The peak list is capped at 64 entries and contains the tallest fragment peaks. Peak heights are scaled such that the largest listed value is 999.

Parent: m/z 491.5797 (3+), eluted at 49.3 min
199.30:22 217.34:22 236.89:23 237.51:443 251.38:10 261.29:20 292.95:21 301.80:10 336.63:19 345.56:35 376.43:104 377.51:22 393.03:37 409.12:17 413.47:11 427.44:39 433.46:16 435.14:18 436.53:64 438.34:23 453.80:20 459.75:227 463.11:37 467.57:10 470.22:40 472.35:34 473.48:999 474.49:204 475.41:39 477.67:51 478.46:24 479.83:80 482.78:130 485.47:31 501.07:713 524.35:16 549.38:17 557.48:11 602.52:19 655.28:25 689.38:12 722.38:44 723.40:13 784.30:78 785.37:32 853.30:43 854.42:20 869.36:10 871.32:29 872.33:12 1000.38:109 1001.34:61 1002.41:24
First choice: LHSGEMESEPK[TMT6plex]
How sure: 99%
Other contenders: none close
Elemental formula: C59[13C]4H102N15[15N]O22S | Error: -0.5 ppm | Explained intensity: 69% | Bond coverage: 5 of 10 | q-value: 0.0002 | Protein's organism: Mus musculus | Neutral mass: 1471.717 Da
Identified fragments:
376.43,y_1 +K[TMT6plex]
473.48,y_2 +P
237.51,y_2^2
655.28,b_6
784.30,b_7 +E
871.32,b_8 +S
1000.38,b_9 +E
501.07,b_9^2
853.30,b_8-H2O
377.51,y_1 M+1
474.49,y_2 M+1
785.37,b_7 M+1
854.42,b_8-H2O M+1
872.33,b_8 M+1
1001.34,b_9 M+1

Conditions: Species sampled: Mus musculus. Conditions of this sample: strain: C2C12; material: myoblast cells; treatment: APEX-galectin-1 proximity labeling; extract: streptavidin enrichment of biotinylated proteins. Proteolytic enzyme: trypsin. MS/MS on Orbitrap Fusion, fragmentation by CID. Fragment tolerance: 0.5 m/z.